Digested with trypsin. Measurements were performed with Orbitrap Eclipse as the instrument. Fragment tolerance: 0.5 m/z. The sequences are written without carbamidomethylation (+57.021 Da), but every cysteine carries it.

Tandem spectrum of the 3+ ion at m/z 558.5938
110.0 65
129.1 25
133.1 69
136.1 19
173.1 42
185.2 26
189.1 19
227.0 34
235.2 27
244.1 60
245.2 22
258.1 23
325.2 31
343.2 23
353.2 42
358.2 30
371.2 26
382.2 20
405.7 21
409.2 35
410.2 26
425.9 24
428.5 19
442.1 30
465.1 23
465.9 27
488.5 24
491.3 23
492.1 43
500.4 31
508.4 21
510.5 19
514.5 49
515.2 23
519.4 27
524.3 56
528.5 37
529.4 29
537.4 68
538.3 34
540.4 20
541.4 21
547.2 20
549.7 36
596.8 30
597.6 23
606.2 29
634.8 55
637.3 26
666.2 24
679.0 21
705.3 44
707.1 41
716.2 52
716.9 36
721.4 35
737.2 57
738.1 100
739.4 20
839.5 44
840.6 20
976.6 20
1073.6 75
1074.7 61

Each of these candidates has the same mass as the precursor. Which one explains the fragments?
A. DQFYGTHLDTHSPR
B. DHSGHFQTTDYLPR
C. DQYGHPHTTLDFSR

C fits best. Matched fragment ions of the b and y series: 3 for A, 2 for B and 15 for C.

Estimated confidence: 99%
Marked peaks:
- immonium H, 110.0
- immonium Y, 136.1
- b2, 244.1
- y3, 409.2
- b9^2, 519.4
- y4, 524.3
- y9^2, 537.4
- y10^2, 606.2
- y11^2, 634.8
- y5, 637.3
- b12^2, 707.1
- y12^2, 716.2
- y7, 839.5
- y7 isotope, 840.6
- y8, 976.6
- y9, 1073.6
- y9 isotope, 1074.7